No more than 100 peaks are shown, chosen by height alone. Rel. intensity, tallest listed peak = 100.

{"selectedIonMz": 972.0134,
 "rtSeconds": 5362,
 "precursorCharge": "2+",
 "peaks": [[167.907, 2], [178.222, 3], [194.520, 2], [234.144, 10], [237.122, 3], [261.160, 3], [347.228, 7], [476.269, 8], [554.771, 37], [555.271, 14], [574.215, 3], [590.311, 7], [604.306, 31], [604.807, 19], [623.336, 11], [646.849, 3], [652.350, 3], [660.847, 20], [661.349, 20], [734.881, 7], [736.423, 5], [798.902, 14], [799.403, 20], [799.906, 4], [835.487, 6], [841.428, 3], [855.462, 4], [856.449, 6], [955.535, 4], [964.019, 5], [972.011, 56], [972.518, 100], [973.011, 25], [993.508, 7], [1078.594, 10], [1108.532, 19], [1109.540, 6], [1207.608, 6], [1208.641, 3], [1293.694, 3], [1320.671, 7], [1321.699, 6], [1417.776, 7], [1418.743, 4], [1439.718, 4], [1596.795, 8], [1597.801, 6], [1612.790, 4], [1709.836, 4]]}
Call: RIEEQSLHDVLFELSK [0.99]
Formula: C86H139N23O28 | Theoretical neutral mass: 1942.0160 Da | Mass error: -1.9 ppm | Matched intensity: 82% | Bonds covered: 8 of 15 | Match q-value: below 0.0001 | Taxon: Homo sapiens | Measured neutral mass: 1942.012 Da
Explained peaks: 234.144 is y2, 347.228 is y3, 476.269 is y4, 623.336 is y5, 736.423 is y6, 835.487 is y7, 856.449 is b7, 993.508 is b8, 1108.532 is b9, 554.771 is b9^2, 1207.608 is b10, 604.306 is b10^2, 660.847 is b11^2, 1596.795 is b13, 798.902 is b13^2, 972.011 is precursor^2, 261.160 is internal LF, 555.271 is b9^2 iso1, 604.807 is b10^2 iso1, 661.349 is b11^2 iso1, 799.403 is b13^2 iso1, 799.906 is b13^2 iso2, 972.518 is precursor^2 iso1, 973.011 is precursor^2 iso2, 1109.540 is b9 iso1, 1597.801 is b13 iso1

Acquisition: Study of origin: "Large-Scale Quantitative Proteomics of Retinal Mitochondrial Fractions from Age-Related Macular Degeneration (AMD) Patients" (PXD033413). Taxonomy: Homo sapiens. Recorded for this sample: material: retinal pigment epithelium, organelle-enriched fraction; clinical group: no AMD (Minnesota Grading System stage 1). The protease used was trypsin. Acquisition instrument: Orbitrap Fusion Lumos.